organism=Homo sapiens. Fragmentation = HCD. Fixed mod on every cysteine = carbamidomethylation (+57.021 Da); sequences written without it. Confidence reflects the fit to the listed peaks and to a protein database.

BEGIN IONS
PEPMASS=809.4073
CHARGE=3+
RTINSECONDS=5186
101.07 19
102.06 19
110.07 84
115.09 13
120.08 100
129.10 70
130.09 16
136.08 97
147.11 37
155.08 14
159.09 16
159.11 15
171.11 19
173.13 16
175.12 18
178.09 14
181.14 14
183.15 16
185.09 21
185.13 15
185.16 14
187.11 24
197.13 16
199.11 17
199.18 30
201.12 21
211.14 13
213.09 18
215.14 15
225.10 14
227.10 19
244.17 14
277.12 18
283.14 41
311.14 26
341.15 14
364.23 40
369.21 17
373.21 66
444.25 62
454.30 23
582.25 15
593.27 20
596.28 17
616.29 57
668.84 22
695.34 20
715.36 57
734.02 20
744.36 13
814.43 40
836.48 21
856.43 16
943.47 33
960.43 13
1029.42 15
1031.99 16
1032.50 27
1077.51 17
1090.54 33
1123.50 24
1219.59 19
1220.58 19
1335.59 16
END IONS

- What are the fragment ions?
  147.11,y1+ +K
373.21,y3+ +PE
187.11,y3++
444.25,y4+ +A
616.29,y6+ +GD
715.36,y7+ +V
814.43,y8+ +V
943.47,y9+ +E
1090.54,y10+ +F
1219.59,y11+ +E
1031.99,y19++
734.02,y20+++ +H
364.23,b3+ +ILH
695.34,b6+ +SED
668.84,b12++
856.43,b15++ +FEV
129.10,y1-H2O+
130.09,y1-NH3+
199.18,a2+
171.11,int(LG)
199.11,int(PE-CO)
225.10,int(HS)
227.10,int(PE)
277.12,int(EF)
102.06,immonium E
110.07,immonium H
120.08,immonium F
1032.50,y19++ isotope

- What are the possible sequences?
  1. ILHSEDLGKDVEFEVVGDAPEK | 99%